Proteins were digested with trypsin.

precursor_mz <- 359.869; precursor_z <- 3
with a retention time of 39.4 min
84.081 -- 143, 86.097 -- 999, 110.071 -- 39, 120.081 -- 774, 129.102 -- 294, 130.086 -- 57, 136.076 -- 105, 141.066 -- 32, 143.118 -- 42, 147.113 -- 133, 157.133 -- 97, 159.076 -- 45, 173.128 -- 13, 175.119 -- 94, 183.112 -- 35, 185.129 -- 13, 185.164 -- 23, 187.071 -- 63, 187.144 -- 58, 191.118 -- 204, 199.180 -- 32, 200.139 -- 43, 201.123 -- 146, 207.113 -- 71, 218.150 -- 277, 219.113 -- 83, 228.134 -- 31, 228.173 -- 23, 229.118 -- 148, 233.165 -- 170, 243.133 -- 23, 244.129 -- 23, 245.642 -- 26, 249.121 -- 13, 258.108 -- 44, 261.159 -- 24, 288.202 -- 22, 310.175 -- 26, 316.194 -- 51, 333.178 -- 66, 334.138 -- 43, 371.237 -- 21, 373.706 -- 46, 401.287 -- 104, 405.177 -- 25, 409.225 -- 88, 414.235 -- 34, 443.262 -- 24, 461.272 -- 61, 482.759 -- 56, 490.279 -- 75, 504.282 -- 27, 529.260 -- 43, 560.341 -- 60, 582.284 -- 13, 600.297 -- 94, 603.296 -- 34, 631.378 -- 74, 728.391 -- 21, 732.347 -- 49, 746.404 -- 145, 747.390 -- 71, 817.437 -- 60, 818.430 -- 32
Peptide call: LFADAVKDAK, probability 99%
Modifications: none | Molecular formula: C49H80N12O15 | Explained intensity: 74% | Measured neutral mass: 1076.585 Da
Labelled peaks:
imm(K-NH3) 84.081
imm(L/I) 86.097
imm(F) 120.081
y1-H2O 129.102
y1-NH3 130.086
y1 147.113
int AD-CO 159.076
int AD 187.071
int FA-CO 191.118
y2-H2O 200.139
y2-NH3 201.123
y2 218.150
int FA 219.113
int VK 228.173
a2 233.165
int KD 244.129
int ADA 258.108
b2 261.159
y6++ 316.194
y3 333.178
int FAD 334.138
y7++ 373.706
int FADA 405.177
y8++ 409.225
int DAVK 414.235
y4-H2O 443.262
y4 461.272
y9++ 482.759
y5 560.341
y6 631.378
b7-NH3 728.391
y7 746.404
y8 817.437